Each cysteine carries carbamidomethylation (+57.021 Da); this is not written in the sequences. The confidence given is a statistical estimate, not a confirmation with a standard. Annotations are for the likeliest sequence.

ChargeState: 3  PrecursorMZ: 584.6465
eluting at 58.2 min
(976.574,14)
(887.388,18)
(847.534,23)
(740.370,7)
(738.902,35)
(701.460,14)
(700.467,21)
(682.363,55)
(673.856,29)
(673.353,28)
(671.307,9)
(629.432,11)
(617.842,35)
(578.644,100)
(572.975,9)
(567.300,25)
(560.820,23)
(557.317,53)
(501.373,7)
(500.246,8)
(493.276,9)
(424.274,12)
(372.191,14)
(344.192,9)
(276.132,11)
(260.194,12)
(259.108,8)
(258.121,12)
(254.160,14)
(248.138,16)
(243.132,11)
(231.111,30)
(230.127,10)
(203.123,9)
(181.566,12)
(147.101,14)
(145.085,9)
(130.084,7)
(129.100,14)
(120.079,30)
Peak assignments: 120.079 (F immonium), 129.100 (y(1)-H2O+), 130.084 (y(1)-NH3+), 243.132 (internal-IE), 248.138 (a(2)+), 258.121 (b(2)-H2O+), 259.108 (b(2)-NH3+), 260.194 (y(2)+), 276.132 (b(2)+), 372.191 (b(3)-NH3+), 424.274 (y(7)++), 500.246 (b(4)-H2O+), 501.373 (y(4)+), 560.820 (y(10)++), 578.644 (precursor-H2O+++), 617.842 (y(11)++), 629.432 (y(5)+), 671.307 (b(6)-H2O+), 673.353 (y(12)-H2O++), 673.856 (y(12)-NH3++), 682.363 (y(12)++), 700.467 (y(6)+), 738.902 (y(13)++), 847.534 (y(7)+), 887.388 (b(8)-H2O+), 976.574 (y(8)+)
Candidates:
#1 QFIENGSEFAQKLLK (0.99)
PTMs: none; Mass error: -4.4 ppm; Matched intensity: 72%; Bond coverage: 10 of 14; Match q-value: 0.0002; Order taken from the database: Q1-F2, G6-S7, K12-L13, L14-K15

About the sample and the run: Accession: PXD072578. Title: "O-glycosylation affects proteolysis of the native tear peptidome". The sample was sourced from Homo sapiens. Sample details: material: tear fluid; extract: endogenous peptides (10 kDa filtrate). No protease step here; the peptides were measured undigested. Tandem mass spectra were obtained on Orbitrap Eclipse by means of HCD fragmentation.